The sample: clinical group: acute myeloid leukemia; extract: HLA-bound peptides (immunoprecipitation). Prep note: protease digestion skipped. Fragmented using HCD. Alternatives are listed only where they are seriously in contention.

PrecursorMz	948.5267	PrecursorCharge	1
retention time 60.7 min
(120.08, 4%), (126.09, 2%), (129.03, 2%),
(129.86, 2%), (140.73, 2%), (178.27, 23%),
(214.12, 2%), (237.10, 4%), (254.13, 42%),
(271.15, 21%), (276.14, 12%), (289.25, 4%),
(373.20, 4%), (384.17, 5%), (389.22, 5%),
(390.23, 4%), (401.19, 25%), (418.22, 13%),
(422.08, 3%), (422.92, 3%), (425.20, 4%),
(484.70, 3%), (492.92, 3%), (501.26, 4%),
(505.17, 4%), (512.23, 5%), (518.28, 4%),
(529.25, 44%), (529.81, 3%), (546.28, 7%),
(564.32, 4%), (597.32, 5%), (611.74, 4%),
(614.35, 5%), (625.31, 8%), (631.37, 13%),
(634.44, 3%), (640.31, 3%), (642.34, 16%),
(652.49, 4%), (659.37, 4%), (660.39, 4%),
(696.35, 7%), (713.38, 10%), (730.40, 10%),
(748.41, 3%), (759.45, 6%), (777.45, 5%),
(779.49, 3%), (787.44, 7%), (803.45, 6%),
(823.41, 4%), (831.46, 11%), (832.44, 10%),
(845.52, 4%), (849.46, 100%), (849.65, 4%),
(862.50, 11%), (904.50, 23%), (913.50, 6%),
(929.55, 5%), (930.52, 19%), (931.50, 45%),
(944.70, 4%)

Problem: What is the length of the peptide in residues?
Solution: A total of 8 residues.

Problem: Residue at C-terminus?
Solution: Valine, symbol V.

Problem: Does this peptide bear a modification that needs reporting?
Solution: None to report.

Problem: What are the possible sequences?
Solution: NRFQIATV
Reliability: very high
Alternatives: nothing close

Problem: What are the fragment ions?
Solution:
* 120.08 = imm. F
* 271.15 = b2
* 389.22 = FQI internal
* 390.23 = a3
* 418.22 = b3
* 529.25 = b4-NH3
* 546.28 = b4
* 631.37 = a5
* 642.34 = b5-NH3
* 659.37 = b5
* 713.38 = b6-NH3
* 730.40 = b6
* 831.46 = b7
* 930.52 = prec-H2O
* 931.50 = prec-NH3

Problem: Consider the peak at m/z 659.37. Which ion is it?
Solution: The peak at m/z 659.37 is assigned to b5, which represents the first 5 residues (NRFQI), charge 1+.

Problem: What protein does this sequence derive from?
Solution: Proteasome subunit beta type-4 (PSMB4, P28070), residues 230 to 237.

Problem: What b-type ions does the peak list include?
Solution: b2, b3, b4, b5, b6 and b7.

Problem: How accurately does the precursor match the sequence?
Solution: Since the calculated m/z is 948.5261, the error works out to +0.6 ppm.